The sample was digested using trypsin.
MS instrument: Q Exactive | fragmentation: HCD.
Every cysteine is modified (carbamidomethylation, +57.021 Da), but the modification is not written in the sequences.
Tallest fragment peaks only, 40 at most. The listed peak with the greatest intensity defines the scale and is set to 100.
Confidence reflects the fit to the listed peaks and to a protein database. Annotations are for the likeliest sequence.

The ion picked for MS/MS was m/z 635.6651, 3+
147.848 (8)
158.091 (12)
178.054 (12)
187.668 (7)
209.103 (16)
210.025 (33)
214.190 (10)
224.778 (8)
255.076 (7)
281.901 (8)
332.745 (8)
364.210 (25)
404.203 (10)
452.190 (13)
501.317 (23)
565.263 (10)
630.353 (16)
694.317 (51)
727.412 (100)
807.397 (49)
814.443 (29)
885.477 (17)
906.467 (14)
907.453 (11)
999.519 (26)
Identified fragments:
m/z 727.412: y6
m/z 694.317: b6
m/z 807.397: b7
m/z 814.443: y7
m/z 999.519: y9
m/z 364.210: y6++
m/z 501.317: y4
m/z 885.477: y8
m/z 630.353: y5
m/z 209.103: b2
m/z 906.467: b8
m/z 452.190: b4
m/z 158.091: y1-NH3
m/z 404.203: b7++
m/z 565.263: b5
ID: AHNELELVNASPEVNLR 99%
Mods: none
Precursor mass error: -0.9 ppm
Precursor neutral mass: 1903.973 Da
Residues the ladder does not order: A1-H2, N3-E4, V14-R17